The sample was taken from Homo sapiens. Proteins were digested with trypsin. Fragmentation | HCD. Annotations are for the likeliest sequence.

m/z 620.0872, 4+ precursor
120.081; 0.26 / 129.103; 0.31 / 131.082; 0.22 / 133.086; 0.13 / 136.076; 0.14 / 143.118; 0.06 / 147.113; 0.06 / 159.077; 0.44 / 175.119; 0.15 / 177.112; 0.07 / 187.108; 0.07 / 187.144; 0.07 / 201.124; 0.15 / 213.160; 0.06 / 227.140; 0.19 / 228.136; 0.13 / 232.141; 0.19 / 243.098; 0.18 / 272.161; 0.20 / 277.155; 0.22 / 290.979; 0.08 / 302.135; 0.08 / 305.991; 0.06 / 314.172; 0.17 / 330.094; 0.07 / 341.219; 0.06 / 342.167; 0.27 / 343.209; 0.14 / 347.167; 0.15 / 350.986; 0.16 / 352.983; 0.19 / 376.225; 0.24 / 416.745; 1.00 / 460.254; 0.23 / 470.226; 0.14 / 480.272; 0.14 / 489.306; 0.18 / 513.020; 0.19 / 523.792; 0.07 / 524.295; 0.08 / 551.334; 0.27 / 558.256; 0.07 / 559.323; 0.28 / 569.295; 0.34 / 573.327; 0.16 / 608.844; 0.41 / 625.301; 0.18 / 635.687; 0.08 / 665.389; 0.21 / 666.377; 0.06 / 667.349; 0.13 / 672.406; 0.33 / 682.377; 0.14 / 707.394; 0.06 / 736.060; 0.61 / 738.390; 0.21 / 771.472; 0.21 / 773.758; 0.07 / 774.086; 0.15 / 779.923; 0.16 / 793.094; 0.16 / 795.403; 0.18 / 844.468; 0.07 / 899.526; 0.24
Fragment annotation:
120.081  Imm-F
131.082  a2
159.077  b2
175.119  y1
272.161  b3
302.135  int(SDV)
314.172  int(VVD)
416.745  y7^2
523.792  y9^2
524.295  y9^2 isotope
573.327  y10^2
608.844  y11^2
635.687  y17^3
665.389  y12^2
736.060  y20^3
773.758  y21^3
774.086  y21^3 isotope
779.923  y14^2
Putative peptide: TGISDVFAKNDLAVVDVRIGMTR (0.90)
Modified residues: none; Calculated monoisotopic mass: 2476.3108 Da; Intensity explained: 38%; Backbone bonds with an ion: 10 of 22; Order not fixed by the main ion series: T1-G2, S4-V6, F7-K9, N10-D11, V15-D16, V17-T22